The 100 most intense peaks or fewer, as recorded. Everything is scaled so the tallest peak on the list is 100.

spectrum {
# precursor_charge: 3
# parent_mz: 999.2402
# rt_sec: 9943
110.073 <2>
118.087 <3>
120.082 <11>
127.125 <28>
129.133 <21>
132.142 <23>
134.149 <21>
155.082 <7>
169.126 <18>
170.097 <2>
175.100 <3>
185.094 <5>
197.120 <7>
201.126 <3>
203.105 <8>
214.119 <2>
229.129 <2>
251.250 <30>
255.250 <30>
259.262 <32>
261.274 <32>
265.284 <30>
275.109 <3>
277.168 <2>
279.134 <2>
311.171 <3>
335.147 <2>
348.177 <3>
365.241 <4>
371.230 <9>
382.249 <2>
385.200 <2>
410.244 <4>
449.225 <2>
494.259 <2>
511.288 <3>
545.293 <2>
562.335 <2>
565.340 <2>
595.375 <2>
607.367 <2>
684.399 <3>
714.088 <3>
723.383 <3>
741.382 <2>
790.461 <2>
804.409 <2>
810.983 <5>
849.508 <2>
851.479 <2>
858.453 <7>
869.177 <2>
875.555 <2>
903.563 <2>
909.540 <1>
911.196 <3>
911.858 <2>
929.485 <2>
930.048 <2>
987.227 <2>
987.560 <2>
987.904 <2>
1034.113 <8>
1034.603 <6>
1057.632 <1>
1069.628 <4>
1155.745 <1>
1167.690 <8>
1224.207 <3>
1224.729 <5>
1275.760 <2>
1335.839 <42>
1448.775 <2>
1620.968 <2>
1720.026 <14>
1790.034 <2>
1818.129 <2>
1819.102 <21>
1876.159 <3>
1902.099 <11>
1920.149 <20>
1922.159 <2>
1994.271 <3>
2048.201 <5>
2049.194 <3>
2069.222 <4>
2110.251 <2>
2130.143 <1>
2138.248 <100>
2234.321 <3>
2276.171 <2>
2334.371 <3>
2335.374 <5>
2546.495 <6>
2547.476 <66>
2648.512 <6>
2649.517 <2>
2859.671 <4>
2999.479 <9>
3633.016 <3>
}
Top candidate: (+304.21)-VETGVLK(+304.21)PGMVVTFAPVNVTTEV, 99%
Modifications: a TMTpro tag on the N-terminus and a TMTpro tag on K7
Molecular formula: C124[13C]14H229N27[15N]4O39S
Theoretical neutral mass: 2994.6961 Da
Precursor mass error: +0.9 ppm
Matched intensity: 57%
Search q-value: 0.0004
Cleavage: one end was not made by the enzyme
Labelled peaks: 118.087 -> y1+ | 348.177 -> y3+ | 449.225 -> y4+ | 858.453 -> y8+ | 929.485 -> y9+ | 790.461 -> b5+ | 1335.839 -> b7+ | 1620.968 -> b10+ | 810.983 -> b10++ | 1720.026 -> b11+ | 1819.102 -> b12+ | 1920.149 -> b13+ | 1034.113 -> b14++ | 2138.248 -> b15+ | 1069.628 -> b15++ | 2334.371 -> b17+ | 1167.690 -> b17++ | 1224.729 -> b18++ | 2547.476 -> b19+ | 2648.512 -> b20+ | 2110.251 -> a15+ | 155.082 -> int. PG | 214.119 -> int. VN | 311.171 -> int. PVN | 371.230 -> int. TGVL | 511.288 -> int. PVNVT | 120.082 -> imm. F | 127.125 -> reporter ion | 129.133 -> reporter ion | 132.142 -> reporter ion | 134.149 -> reporter ion | 2335.374 -> b17+ iso1 | 2649.517 -> b20+ iso1

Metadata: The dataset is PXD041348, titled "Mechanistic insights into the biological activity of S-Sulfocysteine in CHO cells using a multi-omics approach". Sample from Cricetulus griseus. Conditions of this sample: run type: fraction series; strain: CHO-K1 GS; material: cells; extract: tryptic peptides, high pH reversed-phase fraction; fraction: fraction 4. The sample was digested using trypsin. The mass spectrometer was timsTOF Pro.